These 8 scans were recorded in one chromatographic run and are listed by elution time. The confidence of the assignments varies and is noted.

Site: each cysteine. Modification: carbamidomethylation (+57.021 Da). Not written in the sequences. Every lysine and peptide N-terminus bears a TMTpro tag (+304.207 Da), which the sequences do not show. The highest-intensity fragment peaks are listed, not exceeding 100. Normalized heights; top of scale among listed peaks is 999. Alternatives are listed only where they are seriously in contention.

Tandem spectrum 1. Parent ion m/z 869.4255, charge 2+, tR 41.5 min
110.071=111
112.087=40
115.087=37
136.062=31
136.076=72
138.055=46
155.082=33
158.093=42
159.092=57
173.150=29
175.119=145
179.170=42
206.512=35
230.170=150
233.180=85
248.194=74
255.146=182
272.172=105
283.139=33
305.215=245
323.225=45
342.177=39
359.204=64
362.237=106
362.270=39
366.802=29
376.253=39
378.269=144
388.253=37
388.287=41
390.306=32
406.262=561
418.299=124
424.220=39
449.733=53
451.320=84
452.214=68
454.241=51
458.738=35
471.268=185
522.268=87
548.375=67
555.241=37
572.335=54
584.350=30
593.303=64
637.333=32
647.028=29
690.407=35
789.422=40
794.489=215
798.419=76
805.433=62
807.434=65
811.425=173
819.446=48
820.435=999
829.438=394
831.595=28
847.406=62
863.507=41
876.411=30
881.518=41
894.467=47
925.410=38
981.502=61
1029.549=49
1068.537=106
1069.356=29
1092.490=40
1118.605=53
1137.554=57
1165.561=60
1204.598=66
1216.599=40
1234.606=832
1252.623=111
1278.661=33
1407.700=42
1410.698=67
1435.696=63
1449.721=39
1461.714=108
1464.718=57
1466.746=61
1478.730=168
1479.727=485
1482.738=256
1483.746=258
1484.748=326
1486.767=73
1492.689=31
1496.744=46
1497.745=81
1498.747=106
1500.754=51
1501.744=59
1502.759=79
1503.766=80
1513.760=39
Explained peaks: y_1 +R (175.119), y_2 +P (272.172), y_3 +S (359.204), y_4 +Y (522.268), y_5 +A (593.303), y_7 +TL (807.434), y_8 +S (894.467), y_9 +S (981.502), y_10 +S (1068.537), b_1 +T (406.262), y_1-NH3 (158.093), y_2-NH3 (255.146), y_3-NH3 (342.177), y_7-H2O (789.422), y_11-H3PO4 (1137.554), y_12-H3PO4 (1234.606), b_3-H3PO4 (572.335), b_9-H3PO4 (1118.605), a_1 (378.269), p-H3PO4++ (820.435), imm R-NH3 (112.087), imm Y (136.076), tag ion (305.215)
Leading candidate: TPS[+79.9663]SSSTLAYSPR
Reliability: 98%
Share of listed intensity explained: 40%
Precursor neutral mass: 1736.836 Da

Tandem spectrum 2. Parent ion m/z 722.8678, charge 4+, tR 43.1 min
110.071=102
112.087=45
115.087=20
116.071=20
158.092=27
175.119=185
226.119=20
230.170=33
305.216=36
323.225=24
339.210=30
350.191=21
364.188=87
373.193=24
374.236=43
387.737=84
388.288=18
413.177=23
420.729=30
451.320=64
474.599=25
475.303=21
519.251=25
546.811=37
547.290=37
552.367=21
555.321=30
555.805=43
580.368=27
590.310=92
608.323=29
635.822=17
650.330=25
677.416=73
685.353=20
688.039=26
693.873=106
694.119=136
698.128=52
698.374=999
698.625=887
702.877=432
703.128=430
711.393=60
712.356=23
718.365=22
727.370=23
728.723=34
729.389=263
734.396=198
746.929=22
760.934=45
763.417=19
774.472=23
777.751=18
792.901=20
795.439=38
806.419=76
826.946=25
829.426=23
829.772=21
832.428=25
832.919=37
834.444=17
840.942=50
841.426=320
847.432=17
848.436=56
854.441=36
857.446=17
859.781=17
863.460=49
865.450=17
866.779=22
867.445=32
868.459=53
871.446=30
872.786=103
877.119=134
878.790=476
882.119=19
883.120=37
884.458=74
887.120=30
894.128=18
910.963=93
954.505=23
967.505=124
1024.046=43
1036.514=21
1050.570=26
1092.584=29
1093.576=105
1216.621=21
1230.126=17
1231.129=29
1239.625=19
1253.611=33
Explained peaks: y_1 +R (175.119), y_4 +SQE (519.251), y_6 +PL (729.389), y_9++ +PQR (555.805), y_10++ +C (635.822), y_11++ +V (685.353), y_13++ +SQ (792.901), y_14++ +P (841.426), y_18+++ (734.396), y_20+++ +SE (806.419), b_4++ (413.177), y_1-NH3 (158.092), y_6-NH3 (712.356), y_7-NH3 (868.459), y_9-H2O (1092.584), y_9-NH3 (1093.576), y_9-NH3++ (547.290), y_10-NH3 (1253.611), y_14-H2O++ (832.428), y_14-NH3++ (832.919), y_15-NH3++ (910.963), y_16-NH3++ (967.505), y_17-NH3++ (1024.046), b_3-H3PO4 (590.310), b_4-H3PO4 (727.370), b_4-H3PO4++ (364.188), b_5-H3PO4++ (420.729), b_7-H3PO4++ (555.321), b_10-H3PO4++ (711.393), b_11-H3PO4++ (760.934), b_12-H3PO4++ (840.942), p-H3PO4++++ (698.374), p-H2O++++ (718.365), int(PQ) (226.119), imm H (110.071), imm R-NH3 (112.087), tag ion (305.216), p-H3PO4++++ 13C (698.625)
Leading candidate: S[+79.9663]SEHLLRPSQVCPQRPLSQER
Reliability: 75%
Not ruled out: SS[+79.9663]EHLLRPSQVCPQRPLSQER, 20%
The site of the modification is ambiguous.
Precursor neutral mass: 2887.442 Da

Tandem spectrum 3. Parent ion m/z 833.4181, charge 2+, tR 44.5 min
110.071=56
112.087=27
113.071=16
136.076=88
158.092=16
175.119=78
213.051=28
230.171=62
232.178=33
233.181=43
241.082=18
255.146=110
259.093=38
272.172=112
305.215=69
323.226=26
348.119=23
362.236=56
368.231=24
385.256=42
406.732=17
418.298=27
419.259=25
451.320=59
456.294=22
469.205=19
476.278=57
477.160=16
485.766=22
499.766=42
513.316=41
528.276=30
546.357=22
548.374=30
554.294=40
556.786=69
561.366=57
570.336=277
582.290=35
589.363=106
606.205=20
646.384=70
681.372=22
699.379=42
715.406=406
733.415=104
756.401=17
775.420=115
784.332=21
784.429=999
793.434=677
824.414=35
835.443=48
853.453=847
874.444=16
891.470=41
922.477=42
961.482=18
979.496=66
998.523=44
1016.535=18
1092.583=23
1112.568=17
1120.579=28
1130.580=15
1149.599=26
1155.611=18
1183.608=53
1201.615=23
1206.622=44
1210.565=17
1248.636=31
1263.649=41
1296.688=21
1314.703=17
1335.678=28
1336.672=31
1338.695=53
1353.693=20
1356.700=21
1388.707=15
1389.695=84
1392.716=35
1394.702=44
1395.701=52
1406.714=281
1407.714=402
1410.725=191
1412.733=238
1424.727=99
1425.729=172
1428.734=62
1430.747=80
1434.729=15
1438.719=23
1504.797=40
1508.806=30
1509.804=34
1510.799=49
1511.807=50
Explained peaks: y_1 +R (175.119), y_2 +P (272.172), y_3 +L (385.256), y_4 +A (456.294), y_5 +G (513.316), y_6 +G (570.336), y_7 +E (699.379), y_8 +G (756.401), y_9 +P (853.453), b_1 +G (362.236), b_2 +G (419.259), b_3 +G (476.278), b_4 +L (589.363), b_5 +G (646.384), y_1-NH3 (158.092), y_2-NH3 (255.146), y_3-NH3 (368.231), y_7-H2O (681.372), y_9-H2O (835.443), y_10-H3PO4 (922.477), y_11-H3PO4 (979.496), y_12-H3PO4 (1092.583), y_13-H3PO4 (1149.599), y_14-H3PO4 (1206.622), b_6-H3PO4 (715.406), b_9-H3PO4 (998.523), b_11-H3PO4 (1112.568), b_12-H3PO4 (1183.608), b_13-H3PO4 (1296.688), a_4 (561.366), p-H3PO4++ (784.429), p-H2O++ (824.414), int(PGEGGA) (469.205), imm R-NH3 (112.087), tag ion (305.215)
Leading candidate: GGGLGS[+79.9663]PGEGGALPR
Reliability: 99%
Share of listed intensity explained: 48%
Precursor neutral mass: 1664.822 Da

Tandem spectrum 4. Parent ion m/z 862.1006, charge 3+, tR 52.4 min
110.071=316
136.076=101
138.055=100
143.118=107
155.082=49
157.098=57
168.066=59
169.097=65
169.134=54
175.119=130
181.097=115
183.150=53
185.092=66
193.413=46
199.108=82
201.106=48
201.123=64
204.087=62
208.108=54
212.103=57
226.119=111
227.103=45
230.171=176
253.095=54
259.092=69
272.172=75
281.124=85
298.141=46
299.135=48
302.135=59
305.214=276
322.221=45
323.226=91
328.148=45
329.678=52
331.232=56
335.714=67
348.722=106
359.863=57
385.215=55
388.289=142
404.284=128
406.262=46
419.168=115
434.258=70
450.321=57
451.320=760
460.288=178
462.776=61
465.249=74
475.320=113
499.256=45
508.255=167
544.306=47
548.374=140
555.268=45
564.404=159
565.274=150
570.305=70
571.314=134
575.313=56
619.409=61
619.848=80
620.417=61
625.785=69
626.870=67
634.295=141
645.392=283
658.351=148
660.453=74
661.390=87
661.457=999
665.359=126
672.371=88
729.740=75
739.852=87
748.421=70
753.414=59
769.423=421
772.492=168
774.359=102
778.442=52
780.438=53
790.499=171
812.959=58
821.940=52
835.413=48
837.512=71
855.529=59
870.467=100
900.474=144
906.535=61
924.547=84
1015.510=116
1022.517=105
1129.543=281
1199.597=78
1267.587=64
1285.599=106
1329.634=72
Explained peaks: y_1 +K (451.320), y_2 +L (564.404), y_3 +P (661.457), y_3++ (331.232), y_4 +E (790.499), b_1 +E (434.258), b_2 +H (571.314), b_3 +S (658.351), b_3++ (329.678), b_5 +LE (900.474), b_6 +D (1015.510), b_6++ (508.255), b_7 +N (1129.543), b_7++ (565.274), y_4-H2O (772.492), b_9-H3PO4 (1285.599), a_1 (406.262), int(PNS-H2O) (281.124), int(PNS) (299.135), imm H (110.071), tag ion (305.214)
Leading candidate: EHSLEDNSS[+79.9663]PNSLEPLK
Reliability: 65%
Not ruled out: EHSLEDNSSPNS[+79.9663]LEPLK, 20%; EHSLEDNS[+79.9663]SPNSLEPLK, 10%
The site of the modification is ambiguous.
Precursor neutral mass: 2583.280 Da

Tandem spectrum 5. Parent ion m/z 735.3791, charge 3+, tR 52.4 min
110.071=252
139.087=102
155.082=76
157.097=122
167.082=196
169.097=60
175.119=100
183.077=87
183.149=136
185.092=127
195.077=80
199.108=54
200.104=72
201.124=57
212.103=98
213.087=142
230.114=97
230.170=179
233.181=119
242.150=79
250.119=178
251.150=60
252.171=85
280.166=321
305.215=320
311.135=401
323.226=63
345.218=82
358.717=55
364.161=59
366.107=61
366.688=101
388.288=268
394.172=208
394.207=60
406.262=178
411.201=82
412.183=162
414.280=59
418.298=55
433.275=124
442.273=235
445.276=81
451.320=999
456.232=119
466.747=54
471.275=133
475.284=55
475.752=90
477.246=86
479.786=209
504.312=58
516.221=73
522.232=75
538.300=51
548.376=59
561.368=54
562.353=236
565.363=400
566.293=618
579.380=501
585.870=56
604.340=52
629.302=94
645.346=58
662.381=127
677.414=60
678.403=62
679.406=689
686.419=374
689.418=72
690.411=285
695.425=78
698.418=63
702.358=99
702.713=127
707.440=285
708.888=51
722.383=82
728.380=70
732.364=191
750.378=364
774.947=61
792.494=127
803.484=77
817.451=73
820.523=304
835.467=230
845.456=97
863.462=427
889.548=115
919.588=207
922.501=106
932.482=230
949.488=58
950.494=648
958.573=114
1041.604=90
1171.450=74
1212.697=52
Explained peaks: y_1 +K (451.320), y_2 +N (565.363), y_3 +N (679.406), y_4 +L (792.494), y_5 +P (889.548), y_5++ (445.276), b_1 +T (406.262), b_2 +C (566.293), b_4 +PS (750.378), b_5 +L (863.462), b_6 +S (950.494), y_3-NH3 (662.381), y_6-H3PO4 (958.573), y_6-H3PO4++ (479.786), b_4-H2O (732.364), b_5-H2O (845.456), b_6-H2O (932.482), a_2 (538.300), a_4 (722.383), a_5 (835.467), a_6 (922.501), int(PTS[+79.9663]) (366.107), tag ion (305.215)
Leading candidate: TCPSLSPTS[+79.9663]PLNNK
Reliability: 98%
Share of listed intensity explained: 41%
Precursor neutral mass: 2203.115 Da

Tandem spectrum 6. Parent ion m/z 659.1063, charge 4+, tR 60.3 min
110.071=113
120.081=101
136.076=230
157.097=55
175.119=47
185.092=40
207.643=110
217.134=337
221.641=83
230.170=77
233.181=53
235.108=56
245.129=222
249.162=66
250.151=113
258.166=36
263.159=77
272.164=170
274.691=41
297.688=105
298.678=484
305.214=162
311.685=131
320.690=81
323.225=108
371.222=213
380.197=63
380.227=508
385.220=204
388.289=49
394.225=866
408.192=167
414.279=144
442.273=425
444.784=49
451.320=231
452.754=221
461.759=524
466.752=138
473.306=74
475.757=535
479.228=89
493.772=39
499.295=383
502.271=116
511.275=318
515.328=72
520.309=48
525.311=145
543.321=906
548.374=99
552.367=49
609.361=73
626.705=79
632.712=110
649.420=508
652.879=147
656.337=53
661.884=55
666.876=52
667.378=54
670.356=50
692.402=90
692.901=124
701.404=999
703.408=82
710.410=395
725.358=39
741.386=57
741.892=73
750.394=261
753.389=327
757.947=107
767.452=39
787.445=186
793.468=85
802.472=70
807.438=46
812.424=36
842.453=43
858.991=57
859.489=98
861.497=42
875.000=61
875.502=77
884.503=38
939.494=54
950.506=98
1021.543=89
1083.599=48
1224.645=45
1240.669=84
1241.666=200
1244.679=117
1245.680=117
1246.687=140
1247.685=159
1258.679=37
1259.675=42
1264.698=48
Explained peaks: y_1 +K (451.320), y_2 +T (552.367), y_3 +P (649.420), y_5++ +RT[+79.9663] (493.772), y_10++ (750.394), y_12++ +AL (842.453), b_1 +H (442.273), b_1++ (221.641), b_2 +T (543.321), b_2++ (272.164), b_3++ +P (320.690), b_4 +F (787.445), b_4++ (394.225), b_5 +Y (950.506), b_5++ (475.757), b_6 +A (1021.543), b_6++ (511.275), y_4-H2O (812.424), y_5-H3PO4++ (444.784), y_8-H3PO4++ (609.361), y_9-H3PO4++ (652.879), y_10-H3PO4++ (701.404), y_10-H2O++ (741.386), y_11-H3PO4++ (757.947), y_12-H3PO4++ (793.468), y_13-H3PO4++ (875.000), b_2-H2O (525.311), b_2-H2O++ (263.159), b_3-H2O++ (311.685), b_4-H2O++ (385.220), b_5-H2O++ (466.752), b_6-H2O++ (502.271), a_1 (414.279), a_2 (515.328), int(PS-CO) (157.097), int(PS) (185.092), int(PF-CO) (217.134), int(YA) (235.108), int(PF) (245.129), int(PFY) (408.192), int(PFYA) (479.228), int(PSSLER) (670.356), imm H (110.071), imm F (120.081), imm Y (136.076), tag ion (305.214), y_10-H2O++ 13C (741.892), y_13-H3PO4++ 13C (875.502)
Leading candidate: HTPFYALPSSLERT[+79.9663]PTK
Reliability: 95%
Share of listed intensity explained: 59%
Precursor neutral mass: 2632.396 Da

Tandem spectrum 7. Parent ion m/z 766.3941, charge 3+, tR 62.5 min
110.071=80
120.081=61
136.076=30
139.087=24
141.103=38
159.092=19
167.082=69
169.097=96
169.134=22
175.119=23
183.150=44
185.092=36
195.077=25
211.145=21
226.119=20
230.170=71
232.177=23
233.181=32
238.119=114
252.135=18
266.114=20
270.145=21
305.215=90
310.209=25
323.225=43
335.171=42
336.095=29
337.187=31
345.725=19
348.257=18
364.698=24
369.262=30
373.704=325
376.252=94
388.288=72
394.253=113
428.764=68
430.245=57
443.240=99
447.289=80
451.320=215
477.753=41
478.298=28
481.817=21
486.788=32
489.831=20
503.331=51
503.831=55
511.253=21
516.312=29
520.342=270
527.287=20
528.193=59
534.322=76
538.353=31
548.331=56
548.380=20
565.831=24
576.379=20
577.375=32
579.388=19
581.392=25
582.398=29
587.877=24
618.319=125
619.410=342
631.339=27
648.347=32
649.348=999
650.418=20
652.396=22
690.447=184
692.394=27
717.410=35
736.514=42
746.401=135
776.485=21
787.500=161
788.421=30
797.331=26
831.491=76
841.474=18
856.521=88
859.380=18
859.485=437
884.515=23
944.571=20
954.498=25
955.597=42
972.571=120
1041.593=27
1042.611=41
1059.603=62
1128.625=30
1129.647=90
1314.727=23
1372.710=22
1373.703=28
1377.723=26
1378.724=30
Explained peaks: y_1 +K (451.320), y_2 +S[+79.9663] (618.319), y_4 +AV (788.421), y_5++ +P (443.240), b_1 +A (376.252), b_2 +A (447.289), b_3 +S (534.322), b_4 +D (649.348), b_5 +P (746.401), b_6 +L (859.485), b_7 +L (972.571), b_8 +S (1059.603), y_2-H3PO4 (520.342), y_3-H3PO4 (619.410), y_3-H3PO4++ (310.209), y_4-H3PO4 (690.447), y_4-H3PO4++ (345.725), y_5-H3PO4 (787.500), y_5-H3PO4++ (394.253), y_6-H3PO4 (954.498), y_6-H3PO4++ (477.753), y_7-H3PO4++ (527.287), b_3-H2O (516.312), b_4-H2O (631.339), b_6-H2O (841.474), b_8-H2O (1041.593), b_9-H2O (1128.625), b_11-H3PO4 (1314.727), a_1 (348.257), a_6 (831.491), a_7 (944.571), int(PA-CO) (141.103), int(PA) (169.097), int(PL-CO) (183.150), int(PL) (211.145), int(S[+79.9663]PA) (336.095), tag ion (305.215)
Leading candidate: AASDPLLSSVS[+79.9663]PAVS[+79.9663]K
Reliability: 99%
Share of listed intensity explained: 62%
Precursor neutral mass: 2296.160 Da

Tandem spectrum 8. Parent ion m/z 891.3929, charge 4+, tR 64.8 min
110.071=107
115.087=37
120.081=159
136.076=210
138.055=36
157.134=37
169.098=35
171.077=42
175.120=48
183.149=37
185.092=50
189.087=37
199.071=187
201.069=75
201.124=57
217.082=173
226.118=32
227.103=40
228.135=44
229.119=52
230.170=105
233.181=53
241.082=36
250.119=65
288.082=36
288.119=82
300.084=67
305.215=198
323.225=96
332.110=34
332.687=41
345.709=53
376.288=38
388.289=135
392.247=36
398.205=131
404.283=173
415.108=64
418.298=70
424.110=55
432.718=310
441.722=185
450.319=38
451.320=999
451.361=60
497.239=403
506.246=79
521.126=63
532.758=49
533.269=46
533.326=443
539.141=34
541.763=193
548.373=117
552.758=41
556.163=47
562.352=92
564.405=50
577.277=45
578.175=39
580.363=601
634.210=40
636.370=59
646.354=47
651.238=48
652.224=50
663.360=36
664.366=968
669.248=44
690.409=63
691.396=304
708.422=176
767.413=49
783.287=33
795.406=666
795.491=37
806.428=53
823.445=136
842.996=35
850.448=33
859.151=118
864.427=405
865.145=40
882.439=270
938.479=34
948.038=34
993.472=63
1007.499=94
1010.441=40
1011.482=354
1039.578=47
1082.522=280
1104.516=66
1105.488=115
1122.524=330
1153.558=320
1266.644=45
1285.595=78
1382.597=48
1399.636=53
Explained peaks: y_1 +K (451.320), y_2 +E (580.363), y_3 +Q (708.422), y_4 +D (823.445), y_5 +D (938.479), b_1 +V (404.283), b_2 +E (533.326), b_3 +M (664.366), b_4 +M (795.406), b_5 +S (882.439), b_6 +E (1011.482), b_7 +A (1082.522), b_8 +A (1153.558), b_9 +L (1266.644), y_2-H2O (562.352), y_3-H2O (690.409), y_3-NH3 (691.396), y_3-H2O++ (345.709), y_4-NH3 (806.428), y_6-H3PO4 (1007.499), y_7-H3PO4 (1122.524), y_8-H3PO4 (1285.595), y_9-H3PO4 (1399.636), b_3-H2O (646.354), b_5-H2O (864.427), b_6-H2O (993.472), a_1 (376.288), a_3 (636.370), a_4 (767.413), int(SE-CO) (189.087), int(SE-H2O) (199.071), int(DL-CO) (201.124), int(SE) (217.082), int(LN) (228.135), int(DL) (229.119), int(GDD) (288.082), int(SEA) (288.119), imm Y (136.076), tag ion (305.215)
Leading candidate: VEMMSEAALNGNGDDLNNYDS[+79.9663]DDQEK
Reliability: 99%
Share of listed intensity explained: 65%
Precursor neutral mass: 3561.542 Da

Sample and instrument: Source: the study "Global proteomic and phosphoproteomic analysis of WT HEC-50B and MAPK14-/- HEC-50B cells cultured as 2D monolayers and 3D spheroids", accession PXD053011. The origin of the sample is Homo sapiens. Conditions of this sample: strain: HEC-50B; material: cells; time: 12 days culture; extract: phosphopeptides (Fe-NTA enrichment); mixed conditions: wild type and MAPK14 knockout, 2D monolayer and 3D spheroid; fraction: 2. Protein digestion was performed with trypsin. Acquired on Orbitrap Exploris 480 with HCD.